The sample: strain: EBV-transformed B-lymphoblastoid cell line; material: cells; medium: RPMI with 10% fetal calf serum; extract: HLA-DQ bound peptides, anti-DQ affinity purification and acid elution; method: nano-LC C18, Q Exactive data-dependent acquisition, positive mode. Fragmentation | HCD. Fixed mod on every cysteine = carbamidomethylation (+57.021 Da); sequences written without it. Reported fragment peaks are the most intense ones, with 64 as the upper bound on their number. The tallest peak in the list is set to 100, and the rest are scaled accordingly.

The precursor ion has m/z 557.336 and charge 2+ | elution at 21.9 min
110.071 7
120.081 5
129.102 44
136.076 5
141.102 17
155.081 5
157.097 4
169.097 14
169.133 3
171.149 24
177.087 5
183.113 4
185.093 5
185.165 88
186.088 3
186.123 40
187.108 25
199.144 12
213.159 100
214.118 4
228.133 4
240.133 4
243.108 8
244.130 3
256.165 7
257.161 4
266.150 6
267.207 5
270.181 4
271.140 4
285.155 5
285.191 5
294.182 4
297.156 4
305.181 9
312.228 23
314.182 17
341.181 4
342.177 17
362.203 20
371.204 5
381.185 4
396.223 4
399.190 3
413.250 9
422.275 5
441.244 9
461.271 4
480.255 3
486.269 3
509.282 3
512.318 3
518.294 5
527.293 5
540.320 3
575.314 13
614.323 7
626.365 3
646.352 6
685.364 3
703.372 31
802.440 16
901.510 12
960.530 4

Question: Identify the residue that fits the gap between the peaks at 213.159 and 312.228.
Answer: The gap equals 99.069 and corresponds to valine (V), which has a residue mass of 99.068.

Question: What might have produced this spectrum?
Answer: LVVVGAGGVGKSA
Reliability: 0.99

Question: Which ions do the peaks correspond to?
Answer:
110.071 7 ?
120.081 5 ?
129.102 44 VG-CO internal
136.076 5 ?
141.102 17 ?
155.081 5 ?
157.097 4 VG internal
169.097 14 ?
169.133 3 ?
171.149 24 VV-CO internal
177.087 5 y2+
183.113 4 ?
185.093 5 ?
185.165 88 a2+
186.088 3 GAG internal
186.123 40 GK internal
187.108 25 ?
199.144 12 VV internal
213.159 100 b2+
214.118 4 GGV internal
228.133 4 VGA internal
240.133 4 ?
243.108 8 GAGG internal
244.130 3 ?
256.165 7 VVG internal
257.161 4 ?
266.150 6 ?
267.207 5 ?
270.181 4 ?
271.140 4 GGVG internal
285.155 5 VGAG internal
285.191 5 VGK internal
294.182 4 ?
297.156 4 ?
305.181 9 y3+
312.228 23 b3+
314.182 17 ?
341.181 4 ?
342.177 17 ?
362.203 20 y4+
371.204 5 ?
381.185 4 ?
396.223 4 ?
399.190 3 ?
413.250 9 ?
422.275 5 ?
441.244 9 ?
461.271 4 y5+
480.255 3 ?
486.269 3 ?
509.282 3 ?
512.318 3 ?
518.294 5 y6+
527.293 5 ?
540.320 3 ?
575.314 13 y7+
614.323 7 ?
626.365 3 ?
646.352 6 y8+
685.364 3 y9-H2O+
703.372 31 y9+
802.440 16 y10+
901.510 12 y11+
960.530 4 ?